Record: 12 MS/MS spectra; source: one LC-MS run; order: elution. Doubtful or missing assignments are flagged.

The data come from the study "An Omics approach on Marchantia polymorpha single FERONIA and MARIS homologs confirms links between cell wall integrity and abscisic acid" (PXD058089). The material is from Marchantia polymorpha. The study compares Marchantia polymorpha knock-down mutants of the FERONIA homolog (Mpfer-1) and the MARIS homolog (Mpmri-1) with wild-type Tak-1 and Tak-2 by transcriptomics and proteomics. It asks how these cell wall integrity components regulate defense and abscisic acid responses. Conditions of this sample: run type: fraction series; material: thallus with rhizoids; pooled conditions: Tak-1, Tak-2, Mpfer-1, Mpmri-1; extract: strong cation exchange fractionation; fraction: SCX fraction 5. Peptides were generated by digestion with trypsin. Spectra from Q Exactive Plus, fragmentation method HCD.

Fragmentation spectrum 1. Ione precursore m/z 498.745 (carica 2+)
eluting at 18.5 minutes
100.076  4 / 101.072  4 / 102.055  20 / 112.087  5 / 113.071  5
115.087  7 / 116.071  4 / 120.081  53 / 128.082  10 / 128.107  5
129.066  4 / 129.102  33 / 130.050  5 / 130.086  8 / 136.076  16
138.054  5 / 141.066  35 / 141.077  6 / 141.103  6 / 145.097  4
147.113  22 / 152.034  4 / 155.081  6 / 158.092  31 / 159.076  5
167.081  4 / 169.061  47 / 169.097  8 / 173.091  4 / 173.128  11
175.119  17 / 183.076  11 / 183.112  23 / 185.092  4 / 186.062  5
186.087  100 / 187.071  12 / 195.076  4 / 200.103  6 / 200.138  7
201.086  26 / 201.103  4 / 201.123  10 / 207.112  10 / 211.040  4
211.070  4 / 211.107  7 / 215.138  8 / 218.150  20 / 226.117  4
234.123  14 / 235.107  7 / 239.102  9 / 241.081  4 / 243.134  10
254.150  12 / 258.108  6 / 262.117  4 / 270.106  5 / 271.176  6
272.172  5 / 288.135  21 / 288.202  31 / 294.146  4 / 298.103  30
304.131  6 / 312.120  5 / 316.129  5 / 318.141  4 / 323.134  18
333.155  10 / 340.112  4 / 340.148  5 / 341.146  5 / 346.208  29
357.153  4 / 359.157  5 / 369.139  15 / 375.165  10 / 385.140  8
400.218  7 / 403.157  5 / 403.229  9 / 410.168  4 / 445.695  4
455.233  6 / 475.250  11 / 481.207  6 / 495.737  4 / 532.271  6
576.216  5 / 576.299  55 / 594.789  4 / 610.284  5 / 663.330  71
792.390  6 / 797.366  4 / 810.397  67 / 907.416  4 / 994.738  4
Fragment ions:
y1 +K: 147.113
y2 +A: 218.150
y4 +GA: 346.208
y5 +E: 475.250
y6 +T: 576.299
y7 +S: 663.330
y8 +F: 810.397
b2 +AN: 186.087
b3 +F: 333.155
y1-H2O: 129.102
y1-NH3: 130.086
y2-H2O: 200.138
y2-NH3: 201.123
y3-H2O: 271.176
y8-H2O: 792.390
y9-NH3: 907.416
b2-NH3: 169.061
b3-NH3: 316.129
b4-NH3: 403.157
a2: 158.092
internal GA-CO: 101.072
internal GA: 129.066
internal EG-CO: 159.076
internal EG: 187.071
internal GAA: 200.103
internal FS-CO: 207.112
internal NF-CO: 234.123
internal FS: 235.107
internal EGA: 258.108
internal NF: 262.117
internal TEGA: 359.157
immonium E: 102.055
immonium F: 120.081
Sequence: ANFSTEGAAK with an M+1 precursor - 99%

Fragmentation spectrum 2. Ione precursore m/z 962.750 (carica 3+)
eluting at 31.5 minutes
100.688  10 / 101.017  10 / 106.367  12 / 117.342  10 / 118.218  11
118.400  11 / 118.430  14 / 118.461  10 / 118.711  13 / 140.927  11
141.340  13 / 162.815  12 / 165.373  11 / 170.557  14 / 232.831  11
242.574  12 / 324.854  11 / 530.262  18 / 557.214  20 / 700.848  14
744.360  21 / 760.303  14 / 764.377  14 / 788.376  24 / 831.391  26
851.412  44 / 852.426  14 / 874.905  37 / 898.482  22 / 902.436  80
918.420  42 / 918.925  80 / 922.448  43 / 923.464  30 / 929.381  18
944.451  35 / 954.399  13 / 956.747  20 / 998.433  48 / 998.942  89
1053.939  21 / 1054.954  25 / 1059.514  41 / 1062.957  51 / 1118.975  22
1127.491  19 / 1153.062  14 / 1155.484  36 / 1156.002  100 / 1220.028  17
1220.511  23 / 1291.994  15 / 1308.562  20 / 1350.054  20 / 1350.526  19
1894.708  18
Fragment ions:
y9: 851.412
y10 +A: 922.448
y11 +H: 1059.514
y11++: 530.262
y15++: 700.848
y16++ +S: 744.360
y18++ +SS: 831.391
y19++ +S: 874.905
y20++ +S: 918.420
y21++ +C[+57.0215]: 998.433
y22++ +E: 1062.957
y24++ +GQ: 1155.484
y25++ +E: 1220.028
b8: 760.303
y22-H2O++: 1053.939
b6-H2O: 557.214
y20++ 13C: 918.925
y21++ 13C: 998.942
Sequence: VSDGSEGQEC[+57.0215]SSSSSGANVHAGSVTASSSR with an M+2 precursor - 90%

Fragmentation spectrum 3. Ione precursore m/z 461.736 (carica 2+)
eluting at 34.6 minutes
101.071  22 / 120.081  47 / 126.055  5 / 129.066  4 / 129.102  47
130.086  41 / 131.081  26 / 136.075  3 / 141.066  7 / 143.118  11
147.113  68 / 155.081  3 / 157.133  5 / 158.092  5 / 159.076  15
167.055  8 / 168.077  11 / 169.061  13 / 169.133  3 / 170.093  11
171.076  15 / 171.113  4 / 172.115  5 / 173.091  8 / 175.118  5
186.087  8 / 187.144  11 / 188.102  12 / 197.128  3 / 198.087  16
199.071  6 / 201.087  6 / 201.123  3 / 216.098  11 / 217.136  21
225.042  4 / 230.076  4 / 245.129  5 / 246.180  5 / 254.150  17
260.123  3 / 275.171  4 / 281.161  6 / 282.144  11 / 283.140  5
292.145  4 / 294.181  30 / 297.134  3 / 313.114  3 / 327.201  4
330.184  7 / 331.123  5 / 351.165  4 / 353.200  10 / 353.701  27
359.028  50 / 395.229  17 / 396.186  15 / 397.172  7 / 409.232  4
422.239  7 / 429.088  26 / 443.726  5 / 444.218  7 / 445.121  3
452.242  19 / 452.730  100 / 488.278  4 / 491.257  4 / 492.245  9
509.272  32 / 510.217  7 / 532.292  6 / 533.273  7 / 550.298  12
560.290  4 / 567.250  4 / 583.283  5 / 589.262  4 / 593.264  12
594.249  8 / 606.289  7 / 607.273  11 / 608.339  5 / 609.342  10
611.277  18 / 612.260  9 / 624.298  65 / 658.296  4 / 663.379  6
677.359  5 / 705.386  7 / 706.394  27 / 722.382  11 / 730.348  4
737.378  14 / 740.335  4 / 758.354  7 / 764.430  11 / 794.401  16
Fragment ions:
y1 +K: 147.113
y2 +F: 294.181
y3 +T: 395.229
y4 +N: 509.272
y5 +N[+0.9840]: 624.298
y6 +L: 737.378
y7 +G: 794.401
b2 +QG: 186.087
y1-H2O: 129.102
y1-NH3: 130.086
y4-H2O: 491.257
y4-NH3: 492.245
y5-H2O: 606.289
y5-NH3: 607.273
b2-H2O: 168.077
b2-NH3: 169.061
b3-H2O: 281.161
b3-NH3: 282.144
b4-H2O: 396.186
b4-NH3: 397.172
b6-H2O: 611.277
b6-NH3: 612.260
a1: 101.071
a2: 158.092
p-H2O++: 452.730
internal GL-CO: 143.118
internal GL: 171.113
internal NT-CO: 188.102
internal NT-H2O: 198.087
internal NT: 216.098
internal N[+0.9840]N: 230.076
internal N[+0.9840]NT-H2O: 313.114
internal N[+0.9840]NT: 331.123
immonium F: 120.081
Sequence: QGLN[+0.9840]NTFK - 99%

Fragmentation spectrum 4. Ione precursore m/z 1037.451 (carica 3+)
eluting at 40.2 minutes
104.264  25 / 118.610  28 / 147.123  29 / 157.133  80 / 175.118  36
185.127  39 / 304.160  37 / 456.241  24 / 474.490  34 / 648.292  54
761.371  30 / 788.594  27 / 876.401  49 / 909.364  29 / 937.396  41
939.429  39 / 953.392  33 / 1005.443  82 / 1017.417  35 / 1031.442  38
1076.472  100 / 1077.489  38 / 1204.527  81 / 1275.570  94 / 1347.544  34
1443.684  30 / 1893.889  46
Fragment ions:
y1 +R: 175.118
y2 +E: 304.160
y5 +SQE: 648.292
y6 +L: 761.371
y7 +D: 876.401
y8 +E: 1005.443
y9 +A: 1076.472
y10 +Q: 1204.527
y11 +A: 1275.570
y25+++: 937.396
b2 +AI: 185.127
b18++: 953.392
b19++ +Q: 1017.417
b17-NH3++: 909.364
a2: 157.133
p-NH3+++: 1031.442
Sequence: AIDDSEEKKGDDSDNSQAQAEDLSQEER with an M+1 precursor - 90%

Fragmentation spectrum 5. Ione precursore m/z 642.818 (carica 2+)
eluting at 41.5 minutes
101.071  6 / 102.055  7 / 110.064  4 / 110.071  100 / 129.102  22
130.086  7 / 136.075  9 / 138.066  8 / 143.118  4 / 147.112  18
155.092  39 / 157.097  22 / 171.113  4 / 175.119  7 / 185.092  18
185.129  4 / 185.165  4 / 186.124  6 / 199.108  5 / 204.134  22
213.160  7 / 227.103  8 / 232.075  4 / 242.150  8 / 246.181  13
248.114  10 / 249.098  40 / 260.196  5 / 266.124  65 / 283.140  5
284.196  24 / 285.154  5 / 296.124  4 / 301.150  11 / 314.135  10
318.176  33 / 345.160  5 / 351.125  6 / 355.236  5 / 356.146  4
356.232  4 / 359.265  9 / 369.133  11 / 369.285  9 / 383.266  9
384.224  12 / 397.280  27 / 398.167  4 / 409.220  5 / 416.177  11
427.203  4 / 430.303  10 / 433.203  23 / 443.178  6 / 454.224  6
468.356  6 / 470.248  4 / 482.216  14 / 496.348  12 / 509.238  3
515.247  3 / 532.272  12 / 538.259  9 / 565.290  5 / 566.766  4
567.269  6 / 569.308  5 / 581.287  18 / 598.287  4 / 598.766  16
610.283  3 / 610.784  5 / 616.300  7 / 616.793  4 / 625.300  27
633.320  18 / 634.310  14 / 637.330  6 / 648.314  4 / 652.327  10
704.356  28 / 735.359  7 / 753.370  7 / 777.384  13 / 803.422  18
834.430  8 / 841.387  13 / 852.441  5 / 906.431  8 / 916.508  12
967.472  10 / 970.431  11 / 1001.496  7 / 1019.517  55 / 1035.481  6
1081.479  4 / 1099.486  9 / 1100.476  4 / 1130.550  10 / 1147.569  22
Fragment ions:
y1 +K: 147.112
y2 +G: 204.134
y3 +N: 318.176
y4 +D: 433.203
y5 +V: 532.272
y6 +T: 633.320
y7 +A: 704.356
y8 +V: 803.422
y9 +I: 916.508
y10 +C: 1019.517
y11 +Q: 1147.569
b2 +HQ: 266.124
b3 +C: 369.133
b4 +I: 482.216
b5 +V: 581.287
b6 +A: 652.327
b7 +T: 753.370
b8 +V: 852.441
b9 +D: 967.472
y1-H2O: 129.102
y1-NH3: 130.086
y2-H2O: 186.124
y3-NH3: 301.150
y4-NH3: 416.177
y5-NH3: 515.247
y10-H2O: 1001.496
y11-NH3: 1130.550
y11-H2O++: 565.290
b2-H2O: 248.114
b2-NH3: 249.098
b3-H2O: 351.125
b7-H2O: 735.359
b8-H2O: 834.430
a4: 454.224
p-NH3++: 634.310
internal VA-CO: 143.118
internal VA: 171.113
internal IV-CO: 185.165
internal IV: 213.160
internal QC: 232.075
internal IVA: 284.196
internal QCI: 345.160
immonium Q: 101.071
immonium H: 110.071
Sequence: HQCIVATVDNGK - 90%

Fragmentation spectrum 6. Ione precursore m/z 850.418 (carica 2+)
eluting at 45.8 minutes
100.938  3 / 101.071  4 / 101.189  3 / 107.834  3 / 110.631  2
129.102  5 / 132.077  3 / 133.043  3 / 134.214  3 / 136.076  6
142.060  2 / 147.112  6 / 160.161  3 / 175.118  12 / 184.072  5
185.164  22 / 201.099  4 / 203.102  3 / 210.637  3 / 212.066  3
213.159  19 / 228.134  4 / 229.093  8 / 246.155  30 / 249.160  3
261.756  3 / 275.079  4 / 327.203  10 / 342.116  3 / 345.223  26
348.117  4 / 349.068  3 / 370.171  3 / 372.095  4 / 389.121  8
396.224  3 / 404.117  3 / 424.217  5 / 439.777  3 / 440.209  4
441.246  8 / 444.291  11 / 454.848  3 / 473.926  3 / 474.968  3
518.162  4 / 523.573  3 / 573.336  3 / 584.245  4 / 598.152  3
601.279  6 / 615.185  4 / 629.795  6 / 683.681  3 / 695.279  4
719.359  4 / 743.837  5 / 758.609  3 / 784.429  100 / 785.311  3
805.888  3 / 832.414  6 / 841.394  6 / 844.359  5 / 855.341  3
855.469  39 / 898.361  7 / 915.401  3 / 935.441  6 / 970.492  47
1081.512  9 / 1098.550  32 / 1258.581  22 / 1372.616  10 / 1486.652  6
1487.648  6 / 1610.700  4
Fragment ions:
y1 +R: 175.118
y2 +A: 246.155
y3 +V: 345.223
y4 +V: 444.291
y5 +E: 573.336
y7 +PN: 784.429
y8 +A: 855.469
y9 +D: 970.492
y10 +Q: 1098.550
y11 +C[+57.0215]: 1258.581
y11++: 629.795
y12 +N: 1372.616
y13 +N: 1486.652
y13++: 743.837
b2 +VL: 213.159
b3 +N: 327.203
b4 +N: 441.246
b5 +C[+57.0215]: 601.279
b7 +QD: 844.359
b8 +A: 915.401
y10-NH3: 1081.512
b4-NH3: 424.217
b5-NH3: 584.245
b8-NH3: 898.361
a2: 185.164
p-NH3++: 841.394
internal NN-CO: 201.099
internal LN: 228.134
internal NN: 229.093
internal NC[+57.0215]: 275.079
internal NNC[+57.0215]: 389.121
internal NC[+57.0215]QD: 518.162
immonium Q: 101.071
immonium C(cam): 133.043
y13 13C: 1487.648
Sequence: VLNNC[+57.0215]QDAPNEVVAR with an M+1 precursor - 99%

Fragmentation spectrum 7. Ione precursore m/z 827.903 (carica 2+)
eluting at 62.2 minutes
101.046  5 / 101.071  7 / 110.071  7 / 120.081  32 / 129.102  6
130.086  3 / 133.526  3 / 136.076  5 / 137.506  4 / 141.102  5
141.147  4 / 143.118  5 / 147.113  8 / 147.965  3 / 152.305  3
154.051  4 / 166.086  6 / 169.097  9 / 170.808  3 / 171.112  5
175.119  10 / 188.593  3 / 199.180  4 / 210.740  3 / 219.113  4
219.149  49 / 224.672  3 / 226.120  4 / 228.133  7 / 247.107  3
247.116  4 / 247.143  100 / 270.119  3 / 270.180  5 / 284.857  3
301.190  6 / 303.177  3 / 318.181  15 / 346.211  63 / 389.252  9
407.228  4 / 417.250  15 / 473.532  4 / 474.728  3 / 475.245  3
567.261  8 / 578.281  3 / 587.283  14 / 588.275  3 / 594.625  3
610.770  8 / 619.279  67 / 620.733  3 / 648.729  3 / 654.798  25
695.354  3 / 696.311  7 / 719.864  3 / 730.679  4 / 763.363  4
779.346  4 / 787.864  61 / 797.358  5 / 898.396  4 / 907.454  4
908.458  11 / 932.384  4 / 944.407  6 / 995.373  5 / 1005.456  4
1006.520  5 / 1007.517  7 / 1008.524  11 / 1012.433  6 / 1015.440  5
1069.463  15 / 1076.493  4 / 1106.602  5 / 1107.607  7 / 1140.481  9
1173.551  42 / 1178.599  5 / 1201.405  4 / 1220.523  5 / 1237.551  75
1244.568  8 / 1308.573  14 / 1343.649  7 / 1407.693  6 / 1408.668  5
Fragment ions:
y1 +K: 147.113
y3 +LM[+15.9949]: 407.228
y4 +C[+57.0215]: 567.261
y5 +E: 696.311
y6 +T: 797.358
y7 +T: 898.396
y8 +N: 1012.433
y9 +G: 1069.463
y11 +PA: 1237.551
y11++: 619.279
y12 +A: 1308.573
y12++: 654.798
b2 +FV: 247.143
b3 +V: 346.211
b4 +A: 417.250
y1-H2O: 129.102
y1-NH3: 130.086
y6-H2O: 779.346
y10-CH4SO: 1076.493
y11-CH4SO: 1173.551
y11-NH3: 1220.523
y11-CH4SO++: 587.283
y11-NH3++: 610.770
a2: 219.149
a4: 389.252
internal AP-CO: 141.102
internal VA-CO: 143.118
internal AP: 169.097
internal VA: 171.112
internal PAG: 226.120
internal VVA: 270.180
immonium F: 120.081
Sequence: FVVAPAGNTTEC[+57.0215]LM[+15.9949]K with an M+1 precursor - 99%

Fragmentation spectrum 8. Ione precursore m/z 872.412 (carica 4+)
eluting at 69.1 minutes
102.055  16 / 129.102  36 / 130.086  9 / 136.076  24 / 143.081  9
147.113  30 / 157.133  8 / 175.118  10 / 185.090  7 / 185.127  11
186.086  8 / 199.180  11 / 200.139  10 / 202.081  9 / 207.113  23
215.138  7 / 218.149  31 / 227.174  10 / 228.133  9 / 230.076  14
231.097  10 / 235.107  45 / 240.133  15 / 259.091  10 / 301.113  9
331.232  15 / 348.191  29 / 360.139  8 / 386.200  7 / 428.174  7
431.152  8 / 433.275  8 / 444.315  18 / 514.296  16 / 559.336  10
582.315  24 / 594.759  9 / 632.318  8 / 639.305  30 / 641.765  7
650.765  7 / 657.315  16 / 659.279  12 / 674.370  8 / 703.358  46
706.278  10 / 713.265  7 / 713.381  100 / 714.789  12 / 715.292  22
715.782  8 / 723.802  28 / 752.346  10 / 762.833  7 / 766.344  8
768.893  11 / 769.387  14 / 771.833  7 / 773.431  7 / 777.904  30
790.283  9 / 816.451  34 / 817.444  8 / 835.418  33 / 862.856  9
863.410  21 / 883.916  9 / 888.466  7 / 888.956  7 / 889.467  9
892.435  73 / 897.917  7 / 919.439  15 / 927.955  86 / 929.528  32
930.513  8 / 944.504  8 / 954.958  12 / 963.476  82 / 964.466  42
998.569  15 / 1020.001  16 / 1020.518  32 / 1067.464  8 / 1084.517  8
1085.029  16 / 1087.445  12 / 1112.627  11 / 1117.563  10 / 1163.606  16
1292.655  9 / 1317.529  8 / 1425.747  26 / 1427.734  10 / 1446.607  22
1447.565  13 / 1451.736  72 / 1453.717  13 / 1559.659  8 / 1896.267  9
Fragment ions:
y1 +K: 147.113
y2 +A: 218.149
y3 +L: 331.232
y4 +I: 444.315
y5 +D: 559.336
y6 +D: 674.370
y7 +V: 773.431
y9 +PK: 998.569
y10 +N: 1112.627
y13 +PSE: 1425.747
y13++: 713.381
y14++ +E: 777.904
y15++ +D: 835.418
y16++ +N: 892.435
y17++ +A: 927.955
y18++ +A: 963.476
y19++ +I: 1020.001
b3 +EKQ: 386.200
b6 +DGV: 657.315
b10: 1087.445
b11++ +T: 594.759
b12++ +E: 659.279
b13 +E: 1446.607
b13++: 723.802
b14 +I: 1559.659
y1-H2O: 129.102
y1-NH3: 130.086
y2-H2O: 200.139
y14-H2O++: 768.893
y14-NH3++: 769.387
y16-NH3++: 883.916
y17-NH3++: 919.439
y18-NH3++: 954.958
b2-H2O: 240.133
b3-NH3++: 185.090
b6-H2O: 639.305
b12-NH3++: 650.765
b13-H2O++: 714.789
b13-NH3++: 715.292
b14-NH3++: 771.833
a1: 102.055
internal AA: 143.081
internal IA-CO: 157.133
internal IA: 185.127
internal AN: 186.086
internal IL-CO: 199.180
internal SN: 202.081
internal IL: 227.174
internal ND: 230.076
internal TE: 231.097
internal EE: 259.091
internal QDG: 301.113
internal TEE: 360.139
internal PSEN: 428.174
internal SNND: 431.152
Sequence: EKQDGVSNNDTEEIAANDEPSENPKVDDILAK with an M+2 precursor - 99%

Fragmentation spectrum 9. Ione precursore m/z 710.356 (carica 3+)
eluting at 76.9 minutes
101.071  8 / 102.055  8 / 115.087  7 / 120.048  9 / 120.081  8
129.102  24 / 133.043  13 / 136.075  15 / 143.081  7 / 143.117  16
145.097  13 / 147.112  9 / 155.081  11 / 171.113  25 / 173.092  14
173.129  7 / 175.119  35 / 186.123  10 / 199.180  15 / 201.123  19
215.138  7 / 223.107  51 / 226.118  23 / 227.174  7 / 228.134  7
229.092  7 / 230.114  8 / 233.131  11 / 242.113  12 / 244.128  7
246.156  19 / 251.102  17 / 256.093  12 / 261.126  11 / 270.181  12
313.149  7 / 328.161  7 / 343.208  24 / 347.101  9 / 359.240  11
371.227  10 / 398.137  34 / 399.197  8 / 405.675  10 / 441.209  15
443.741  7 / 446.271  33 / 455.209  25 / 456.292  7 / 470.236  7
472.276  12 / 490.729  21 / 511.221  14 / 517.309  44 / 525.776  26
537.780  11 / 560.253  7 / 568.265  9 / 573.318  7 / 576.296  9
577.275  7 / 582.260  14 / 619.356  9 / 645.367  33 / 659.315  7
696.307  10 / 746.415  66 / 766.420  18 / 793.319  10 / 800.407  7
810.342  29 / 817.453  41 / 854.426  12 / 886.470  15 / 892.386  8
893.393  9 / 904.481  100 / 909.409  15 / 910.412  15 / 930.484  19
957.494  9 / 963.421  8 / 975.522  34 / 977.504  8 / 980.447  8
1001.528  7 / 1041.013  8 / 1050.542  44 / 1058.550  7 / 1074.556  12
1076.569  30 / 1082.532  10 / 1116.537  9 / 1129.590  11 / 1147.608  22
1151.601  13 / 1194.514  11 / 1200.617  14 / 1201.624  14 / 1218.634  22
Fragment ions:
y1 +R: 175.119
y2 +A: 246.156
y3 +I: 359.240
y4 +S: 446.271
y5 +A: 517.309
y6 +Q: 645.367
y7 +T: 746.415
y8 +A: 817.453
y9 +S: 904.481
y10 +A: 975.522
y11 +T: 1076.569
y12 +A: 1147.608
y13 +A: 1218.634
b2 +SY: 251.102
b3 +M[+15.9949]: 398.137
b4 +L: 511.221
b5 +A: 582.260
b6 +N: 696.307
b7 +N: 810.342
b8 +V: 909.409
b9 +A: 980.447
y9-H2O: 886.470
y9-H2O++: 443.741
y11-H2O: 1058.550
y12-H2O: 1129.590
y13-NH3: 1201.624
y17-NH3++: 800.407
b7-NH3: 793.319
b8-NH3: 892.386
b9-NH3: 963.421
a2: 223.107
internal AA-CO: 115.087
internal AA: 143.081
internal VA-CO: 143.117
internal AT-CO: 145.097
internal AT-H2O: 155.081
internal VA: 171.113
internal AT: 173.092
internal SI-CO: 173.129
internal SI: 201.123
internal AAT-H2O: 226.118
internal NN: 229.092
internal TQ: 230.114
internal M[+15.9949]L-CO: 233.131
internal AAT: 244.128
internal M[+15.9949]L: 261.126
internal NNV: 328.161
internal ANNV: 399.197
immonium Q: 101.071
immonium Y: 136.075
b8-NH3 13C: 893.393
b8 13C: 910.412
Sequence: SYM[+15.9949]LANNVAATASATQASIAR with an M+2 precursor - 99%

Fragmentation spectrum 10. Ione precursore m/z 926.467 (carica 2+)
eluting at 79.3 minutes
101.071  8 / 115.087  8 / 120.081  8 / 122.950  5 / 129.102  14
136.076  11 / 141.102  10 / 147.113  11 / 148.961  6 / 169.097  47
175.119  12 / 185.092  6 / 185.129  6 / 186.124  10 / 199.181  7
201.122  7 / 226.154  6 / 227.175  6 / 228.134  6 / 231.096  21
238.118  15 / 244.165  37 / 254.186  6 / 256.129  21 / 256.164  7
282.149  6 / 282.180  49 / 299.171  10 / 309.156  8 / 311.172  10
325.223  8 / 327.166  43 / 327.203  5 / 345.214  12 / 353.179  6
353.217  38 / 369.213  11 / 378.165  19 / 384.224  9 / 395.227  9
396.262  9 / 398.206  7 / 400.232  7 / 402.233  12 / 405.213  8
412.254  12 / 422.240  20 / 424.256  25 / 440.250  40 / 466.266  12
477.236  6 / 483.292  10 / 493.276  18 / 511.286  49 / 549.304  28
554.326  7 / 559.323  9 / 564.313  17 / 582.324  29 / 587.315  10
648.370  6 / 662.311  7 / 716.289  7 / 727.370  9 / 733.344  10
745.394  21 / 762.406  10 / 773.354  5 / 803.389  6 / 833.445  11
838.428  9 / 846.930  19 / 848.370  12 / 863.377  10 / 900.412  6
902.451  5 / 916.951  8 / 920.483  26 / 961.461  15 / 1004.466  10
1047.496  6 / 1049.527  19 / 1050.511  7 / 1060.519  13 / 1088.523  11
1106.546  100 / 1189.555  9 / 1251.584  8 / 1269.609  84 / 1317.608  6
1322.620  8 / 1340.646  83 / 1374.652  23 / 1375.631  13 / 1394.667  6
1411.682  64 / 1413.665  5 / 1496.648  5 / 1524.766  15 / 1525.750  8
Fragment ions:
y1 +K: 147.113
y2 +P: 244.165
y3 +T: 345.214
y4 +G: 402.233
y5 +F: 549.304
y6 +V: 648.370
y7 +N: 762.406
y8 +A: 833.445
y9 +S: 920.483
y10 +E: 1049.527
y11 +G: 1106.546
y12 +Y: 1269.609
y13 +A: 1340.646
y14 +A: 1411.682
y15 +L: 1524.766
y17++ +PA: 846.930
b3 +ASP: 256.129
b4 +A: 327.166
b5 +L: 440.250
b6 +A: 511.286
b7 +A: 582.324
b8 +Y: 745.394
y1-H2O: 129.102
y2-H2O: 226.154
y3-H2O: 327.203
y4-H2O: 384.224
y13-NH3++: 662.311
y14-NH3: 1394.667
b3-H2O: 238.118
b4-H2O: 309.156
b5-H2O: 422.240
b6-H2O: 493.276
b7-H2O: 564.313
b8-H2O: 727.370
a3: 228.134
a4: 299.171
a5: 412.254
a6: 483.292
a7: 554.326
internal PA-CO: 141.102
internal PA: 169.097
internal SP: 185.092
internal AL: 185.129
internal ALA: 256.164
internal PAL: 282.180
internal PALA: 353.217
internal SPAL: 369.213
internal VFGT: 405.213
internal PALAA: 424.256
internal PALAAY: 587.315
immonium F: 120.081
immonium Y: 136.076
Sequence: ASPALAAYGESANVFGTPK with an M+1 precursor - 99%

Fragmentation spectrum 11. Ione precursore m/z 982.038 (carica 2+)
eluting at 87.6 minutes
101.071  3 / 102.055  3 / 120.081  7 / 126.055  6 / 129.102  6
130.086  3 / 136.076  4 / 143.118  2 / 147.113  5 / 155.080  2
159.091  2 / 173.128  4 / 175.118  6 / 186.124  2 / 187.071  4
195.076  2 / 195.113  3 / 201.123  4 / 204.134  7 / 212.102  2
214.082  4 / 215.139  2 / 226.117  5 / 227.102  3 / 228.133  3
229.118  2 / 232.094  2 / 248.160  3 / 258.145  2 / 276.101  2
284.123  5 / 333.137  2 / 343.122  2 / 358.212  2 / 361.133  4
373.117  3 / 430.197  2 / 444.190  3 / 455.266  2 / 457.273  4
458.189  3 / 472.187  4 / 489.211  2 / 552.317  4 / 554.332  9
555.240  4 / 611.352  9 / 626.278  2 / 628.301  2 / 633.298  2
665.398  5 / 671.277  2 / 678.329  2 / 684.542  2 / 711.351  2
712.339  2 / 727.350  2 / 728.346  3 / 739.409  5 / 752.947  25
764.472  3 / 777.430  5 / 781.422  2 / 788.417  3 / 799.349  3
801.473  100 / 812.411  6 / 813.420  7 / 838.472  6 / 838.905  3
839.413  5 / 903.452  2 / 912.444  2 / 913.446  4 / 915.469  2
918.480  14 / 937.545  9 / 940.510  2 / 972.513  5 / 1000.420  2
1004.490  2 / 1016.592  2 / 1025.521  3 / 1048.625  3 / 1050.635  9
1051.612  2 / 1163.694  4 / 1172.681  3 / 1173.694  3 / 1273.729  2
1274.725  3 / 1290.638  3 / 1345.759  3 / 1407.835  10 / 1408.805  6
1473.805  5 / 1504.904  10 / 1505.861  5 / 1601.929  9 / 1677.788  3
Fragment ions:
y1 +K: 147.113
y2 +G: 204.134
y5 +PGV: 457.273
y6 +P: 554.332
y7 +G: 611.352
y8 +Q: 739.409
y9 +V: 838.472
y10 +V: 937.545
y11 +I: 1050.635
y12 +I: 1163.694
y14 +PF: 1407.835
y15 +P: 1504.904
y15++: 752.947
y16 +P: 1601.929
y16++: 801.473
b3 +SSG: 232.094
b4 +E: 361.133
b5 +P: 458.189
b6 +P: 555.240
b8 +PF: 799.349
b9 +I: 912.444
b10 +I: 1025.521
y1-H2O: 129.102
y1-NH3: 130.086
y2-H2O: 186.124
b3-H2O: 214.082
b4-H2O: 343.122
internal GP: 155.080
internal GE: 187.071
internal PP: 195.113
internal EP: 227.102
internal VQ: 228.133
internal GEP: 284.123
internal PFI: 358.212
internal PPFI: 455.266
internal PPPFI: 552.317
internal PPPFII: 665.398
immonium Q: 101.071
immonium E: 102.055
immonium F: 120.081
b9 13C: 913.446
Sequence: SSGEPPPFIIVVQGPPGVGK with an M+1 precursor - 99%

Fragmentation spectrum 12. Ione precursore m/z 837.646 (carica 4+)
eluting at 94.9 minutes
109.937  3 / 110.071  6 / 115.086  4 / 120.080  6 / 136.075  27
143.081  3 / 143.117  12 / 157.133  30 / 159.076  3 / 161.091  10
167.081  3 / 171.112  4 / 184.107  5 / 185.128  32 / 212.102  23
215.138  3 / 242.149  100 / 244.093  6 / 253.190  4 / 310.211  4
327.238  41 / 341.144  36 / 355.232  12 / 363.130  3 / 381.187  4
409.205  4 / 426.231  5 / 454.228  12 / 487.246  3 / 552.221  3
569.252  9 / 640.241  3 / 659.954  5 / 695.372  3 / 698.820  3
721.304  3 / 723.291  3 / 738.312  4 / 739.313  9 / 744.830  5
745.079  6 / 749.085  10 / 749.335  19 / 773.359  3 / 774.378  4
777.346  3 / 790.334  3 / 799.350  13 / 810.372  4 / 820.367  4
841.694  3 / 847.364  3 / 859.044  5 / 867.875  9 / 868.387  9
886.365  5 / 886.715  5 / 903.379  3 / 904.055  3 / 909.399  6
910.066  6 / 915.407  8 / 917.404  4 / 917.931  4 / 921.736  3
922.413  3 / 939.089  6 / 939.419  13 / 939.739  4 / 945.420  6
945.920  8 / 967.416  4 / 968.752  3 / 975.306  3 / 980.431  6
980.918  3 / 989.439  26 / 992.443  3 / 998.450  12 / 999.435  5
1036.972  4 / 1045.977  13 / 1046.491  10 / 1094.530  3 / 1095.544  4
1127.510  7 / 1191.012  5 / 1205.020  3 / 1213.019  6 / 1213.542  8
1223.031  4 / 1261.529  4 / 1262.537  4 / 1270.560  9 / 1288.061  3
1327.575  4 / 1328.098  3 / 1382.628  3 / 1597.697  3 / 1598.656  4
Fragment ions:
y2 +AA: 161.091
y16: 1597.697
y17++ +H: 867.875
y18++ +V: 917.404
y19++ +G: 945.920
y20++ +S: 989.439
y21++ +L: 1045.977
y22++ +Y: 1127.510
y25++ +DGN: 1270.560
b2 +AL: 185.128
b3 +G: 242.149
b4 +L: 355.232
b7 +PNE: 695.372
y2-H2O: 143.081
y20-H2O++: 980.431
y21-H2O++: 1036.972
a2: 157.133
a4: 327.238
internal PNE: 341.144
internal SGVH: 381.187
internal LPNE: 454.228
internal PNEID: 569.252
immonium H: 110.071
immonium Y: 136.075
Sequence: ALGLPNEIDGNYLSGVHPELVLASADDETSAAA, carrying a calcium ion in place of two protons (+37.947 Da) at an undetermined site - 40%